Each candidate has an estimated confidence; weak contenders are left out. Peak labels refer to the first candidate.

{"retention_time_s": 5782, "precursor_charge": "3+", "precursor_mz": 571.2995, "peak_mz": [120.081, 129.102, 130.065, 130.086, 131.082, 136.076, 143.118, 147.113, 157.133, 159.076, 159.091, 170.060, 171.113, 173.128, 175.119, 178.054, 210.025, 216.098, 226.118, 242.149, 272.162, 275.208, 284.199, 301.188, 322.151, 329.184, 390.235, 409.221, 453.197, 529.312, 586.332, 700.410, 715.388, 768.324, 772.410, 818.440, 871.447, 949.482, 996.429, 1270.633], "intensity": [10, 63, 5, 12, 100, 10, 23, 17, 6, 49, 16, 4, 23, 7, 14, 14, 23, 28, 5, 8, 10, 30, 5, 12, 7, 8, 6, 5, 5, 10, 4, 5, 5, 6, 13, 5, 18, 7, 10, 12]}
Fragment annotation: 129.10: y1-H2O, 130.09: y1-NH3, 131.08: a2, 143.12: internal GL-CO, 147.11: y1, 159.08: b2, 159.09: W immonium, 171.11: internal GL, 216.10: b3, 242.15: internal AGL, 275.21: y2, 284.20: internal GLL, 301.19: a4, 322.15: internal PSH, 329.18: b4, 390.24: y3, 818.44: y6, 949.48: y7, 1270.63: y10
Assignment: SAGLLPSHMWEIDKK, 0.99
Mods: none
Bond coverage: 9 of 14
Organism: Leishmania tarentolae
Observed mass: 1710.877 Da
Residues whose order the peaks leave open: S1-A2, P6-H8, W10-I12

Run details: The study covers Leishmania tarentolae and Trypanosoma cruzi cruzi. Proteolytic enzyme: trypsin. Mass spectrometer Q Exactive, fragmentation HCD.